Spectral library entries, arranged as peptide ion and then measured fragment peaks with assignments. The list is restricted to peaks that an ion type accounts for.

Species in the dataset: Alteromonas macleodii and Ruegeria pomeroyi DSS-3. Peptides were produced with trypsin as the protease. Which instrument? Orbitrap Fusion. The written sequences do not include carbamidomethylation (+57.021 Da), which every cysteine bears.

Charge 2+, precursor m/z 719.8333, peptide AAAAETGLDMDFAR
158.092 5 y1-NH3
171.113 4 int. GL
173.092 7 int. AE-CO
175.119 29 y1
201.087 21 int. AE
213.087 7 int. ET-H2O
214.118 100 b3
231.097 5 int. ET
246.156 8 y2
257.160 15 a4
272.124 18 int. AAE
272.159 3 int. TGL
284.124 7 int. AET-H2O
285.155 20 b4
302.134 7 int. AET
343.161 15 int. AAAE
362.101 4 int. DMD
373.170 4 int. AAET
376.195 4 y3-NH3
386.203 5 a5
387.186 3 int. TGLD
393.224 54 y3
414.195 4 b5
497.232 4 b6-H2O
508.248 11 y4
639.291 51 y5
754.317 47 y6
867.402 21 y7
924.423 75 y8
1007.459 4 y9-H2O
1025.471 92 y9
1136.505 19 y10-H2O
1154.513 48 y10
1225.550 27 y11
1296.589 10 y12
P(correct): 99%

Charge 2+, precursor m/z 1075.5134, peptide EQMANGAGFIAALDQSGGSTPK
226.154 9 y2-H2O
240.098 45 b2-H2O
241.080 7 b2-NH3
243.109 10 int. ANG
244.165 34 y2
258.108 57 b2
317.127 10 int. MAN
331.143 6 int. QMA
345.212 12 y3
371.138 54 b3-H2O
374.149 7 int. MANG
389.147 17 b3
442.174 19 b4-H2O
445.184 6 int. QMAN
489.267 10 y5
546.289 22 y6
556.218 10 b5-H2O
557.200 10 b5-NH3
613.238 39 b6-H2O
614.222 22 b6-NH3
633.323 25 y7
741.295 8 b8-H2O
742.278 9 b8-NH3
744.356 13 y8-NH3
761.378 38 y8
876.405 40 y9
888.370 8 b9-H2O
889.349 7 b9-NH3
989.489 39 y10
1060.525 64 y11
1113.556 6 y12-H2O
1131.563 100 y12
1244.647 59 y13
1391.714 22 y14
1448.738 80 y15
1519.777 17 y16
1576.801 37 y17
1690.835 24 y18
1761.877 12 y19
P(correct): 99%